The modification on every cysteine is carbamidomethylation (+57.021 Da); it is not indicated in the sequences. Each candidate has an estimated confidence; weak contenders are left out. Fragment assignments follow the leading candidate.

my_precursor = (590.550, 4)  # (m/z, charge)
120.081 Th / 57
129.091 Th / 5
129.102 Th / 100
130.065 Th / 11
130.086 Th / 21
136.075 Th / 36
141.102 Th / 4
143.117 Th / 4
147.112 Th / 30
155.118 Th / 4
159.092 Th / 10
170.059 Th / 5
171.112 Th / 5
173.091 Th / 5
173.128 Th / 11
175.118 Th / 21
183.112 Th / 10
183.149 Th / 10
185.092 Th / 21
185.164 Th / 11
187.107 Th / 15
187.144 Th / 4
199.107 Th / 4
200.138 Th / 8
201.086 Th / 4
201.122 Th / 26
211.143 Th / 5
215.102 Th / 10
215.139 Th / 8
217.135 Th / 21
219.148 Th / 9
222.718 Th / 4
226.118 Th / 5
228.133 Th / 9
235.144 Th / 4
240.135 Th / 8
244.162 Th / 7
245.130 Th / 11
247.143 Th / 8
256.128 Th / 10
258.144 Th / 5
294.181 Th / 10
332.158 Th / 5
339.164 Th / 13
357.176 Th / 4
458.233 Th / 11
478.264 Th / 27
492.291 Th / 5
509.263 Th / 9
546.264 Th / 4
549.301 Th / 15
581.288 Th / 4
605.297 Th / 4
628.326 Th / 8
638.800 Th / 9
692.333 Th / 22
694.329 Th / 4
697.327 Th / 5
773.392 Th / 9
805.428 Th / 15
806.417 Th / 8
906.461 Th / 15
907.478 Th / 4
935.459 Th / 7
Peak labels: 120.081 (imm F), 129.102 (y1-18), 130.086 (y1-17), 147.112 (y1), 211.143 (b2-17), 256.128 (internal APS), 294.181 (y2), 332.158 (internal SPF), 478.264 (y4), 509.263 (y9^2), 549.301 (y5), 581.288 (y11^2), 628.326 (b6), 638.800 (y12^2), 773.392 (y7)
Assignment: KVDLGDLKDVN(+0.98)GSPFSHAPSFK [0.90]
Mods: deamidation on N11
Monoisotopic mass: 2358.1856 Da
Intensity explained: 41%
Bond coverage: 9 of 21
Stretches of unproven order: K1-D6, L7-V10, G12-S13, P14-F15, S16-H17, P19-S20

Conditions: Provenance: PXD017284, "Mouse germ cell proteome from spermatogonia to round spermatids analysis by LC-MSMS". Sample from Mus musculus. Proteomic profiling of mouse male germ cells isolated at nine sub-stages of spermatogenesis, from spermatogonia through meiosis to round spermatids. Each sample's peptides were split into five high-pH fractions and each fraction was analysed three times. Sample conditions: material: male germ cells; fraction: fraction 3. Protease for the digest: trypsin. The instrument was Q Exactive HF, and the fragmentation method was HCD.